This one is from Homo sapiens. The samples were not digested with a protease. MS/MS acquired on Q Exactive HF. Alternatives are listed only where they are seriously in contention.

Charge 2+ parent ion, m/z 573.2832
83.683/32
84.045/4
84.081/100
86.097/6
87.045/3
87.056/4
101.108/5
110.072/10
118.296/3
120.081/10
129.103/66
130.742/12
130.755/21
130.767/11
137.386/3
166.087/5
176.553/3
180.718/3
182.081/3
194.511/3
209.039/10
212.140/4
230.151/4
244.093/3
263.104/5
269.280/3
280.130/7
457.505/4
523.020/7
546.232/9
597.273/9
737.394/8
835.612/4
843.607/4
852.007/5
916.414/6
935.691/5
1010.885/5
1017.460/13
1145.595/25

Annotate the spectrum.
| m/z | ion |
|---|---|
| 166.087 | y1 |
| 280.130 | y2 |
| 546.232 | y4 |
| 916.414 | y7 |
| 1017.460 | y8 |
| 230.151 | b2 |
| 737.394 | b6 |
| 263.104 | y2-17 |
| 212.140 | b2-18 |
| 101.108 | a1 |
| 84.045 | Imm-E-18 |
| 84.081 | Imm-K-17 |
| 86.097 | Imm-L/I |
| 87.056 | Imm-N |
| 110.072 | Imm-H |
| 120.081 | Imm-F |

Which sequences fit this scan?
KTLEQHENF (prob. 99%)

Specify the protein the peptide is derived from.
Ankyrin-1 (ANK1, P16157), residues 1268 to 1276.